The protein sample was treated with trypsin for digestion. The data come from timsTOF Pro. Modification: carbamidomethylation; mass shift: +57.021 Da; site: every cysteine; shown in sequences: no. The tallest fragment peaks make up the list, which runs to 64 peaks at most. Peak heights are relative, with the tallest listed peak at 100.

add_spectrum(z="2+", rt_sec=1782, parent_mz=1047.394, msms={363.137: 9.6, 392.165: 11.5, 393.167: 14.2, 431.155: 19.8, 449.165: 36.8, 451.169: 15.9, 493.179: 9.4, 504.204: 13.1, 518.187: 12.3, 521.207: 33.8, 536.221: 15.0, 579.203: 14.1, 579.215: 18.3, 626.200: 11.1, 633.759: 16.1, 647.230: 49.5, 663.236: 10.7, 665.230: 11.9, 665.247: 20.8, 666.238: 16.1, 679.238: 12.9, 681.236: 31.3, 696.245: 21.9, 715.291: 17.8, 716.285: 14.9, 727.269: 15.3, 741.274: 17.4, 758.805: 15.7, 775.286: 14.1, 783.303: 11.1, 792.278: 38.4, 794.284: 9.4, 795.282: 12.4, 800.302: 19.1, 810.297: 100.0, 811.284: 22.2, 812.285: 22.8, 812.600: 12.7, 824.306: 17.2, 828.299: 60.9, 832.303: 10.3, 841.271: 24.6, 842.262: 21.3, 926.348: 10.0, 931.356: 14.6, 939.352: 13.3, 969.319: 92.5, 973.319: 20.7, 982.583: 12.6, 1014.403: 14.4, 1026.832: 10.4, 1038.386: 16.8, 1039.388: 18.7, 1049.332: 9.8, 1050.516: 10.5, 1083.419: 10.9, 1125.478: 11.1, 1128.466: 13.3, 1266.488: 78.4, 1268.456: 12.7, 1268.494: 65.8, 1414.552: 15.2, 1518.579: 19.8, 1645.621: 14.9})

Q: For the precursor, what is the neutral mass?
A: The neutral mass is 2092.773 Da, from (m/z − 1.00728) × 2.

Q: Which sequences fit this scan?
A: DTTMESYPSLQCCEGCR [99%]

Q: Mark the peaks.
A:
- y3, 392.165
- y4, 521.207
- y5, 681.236
- y6, 841.271
- y7, 969.319
- y10, 1266.488
- y10^2, 633.759
- y11^2, 715.291
- y12^2, 758.805
- y13, 1645.621
- y15^2, 939.352
- b4, 449.165
- b6, 665.247
- b7, 828.299
- b10, 1125.478
- y5-H2O, 663.236
- b4-H2O, 431.155
- b6-H2O, 647.230
- b7-H2O, 810.297
- a7, 800.302
- p-H2O^2, 1038.386

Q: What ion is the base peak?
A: The signal at m/z 810.297 corresponds to b7-H2O, namely the first 7 residues (DTTMESY), charge 1+ after loss of water.

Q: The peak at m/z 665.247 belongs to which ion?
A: What appears at m/z 665.247 is b6, namely the first 6 residues (DTTMES), charge 1+.